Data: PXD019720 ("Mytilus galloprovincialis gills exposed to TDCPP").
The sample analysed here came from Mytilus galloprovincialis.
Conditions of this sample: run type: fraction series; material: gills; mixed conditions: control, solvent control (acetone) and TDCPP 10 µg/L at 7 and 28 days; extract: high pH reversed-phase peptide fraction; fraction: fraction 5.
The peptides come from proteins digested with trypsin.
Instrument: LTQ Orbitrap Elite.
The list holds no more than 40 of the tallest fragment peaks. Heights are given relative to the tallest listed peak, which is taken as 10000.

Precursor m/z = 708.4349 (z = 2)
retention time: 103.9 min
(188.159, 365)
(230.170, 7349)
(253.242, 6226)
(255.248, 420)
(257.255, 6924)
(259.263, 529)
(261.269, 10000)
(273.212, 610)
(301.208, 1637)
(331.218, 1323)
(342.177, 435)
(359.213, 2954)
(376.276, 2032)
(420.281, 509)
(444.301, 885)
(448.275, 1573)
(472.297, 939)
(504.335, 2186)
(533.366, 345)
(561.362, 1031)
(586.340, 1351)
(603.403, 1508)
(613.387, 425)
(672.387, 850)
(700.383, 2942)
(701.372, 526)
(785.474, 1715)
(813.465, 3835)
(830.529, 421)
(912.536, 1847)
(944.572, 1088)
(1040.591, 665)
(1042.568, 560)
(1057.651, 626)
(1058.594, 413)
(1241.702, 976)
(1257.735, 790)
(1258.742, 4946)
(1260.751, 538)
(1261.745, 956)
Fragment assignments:
intact tag	230.170
a1	331.218
internal INN	342.177
b1	359.213
y1	376.276
a2	444.301
b2	472.297
y2	504.335
b3	586.340
y3	603.403
a4	672.387
b4	700.383
a5	785.474
b5	813.465
y5	830.529
b6	912.536
y6	944.572
b7	1040.591
y7	1057.651
Interpretation: [+229.1629]-EINNLVQK[+229.1629] (0.99)
Modifications: a TMT 6/10/11-plex tag on the N-terminus and a TMT 6/10/11-plex tag on K8; Mass error: +0.2 ppm; Cleavages seen: 7 of 7; Order not shown by the fragments: none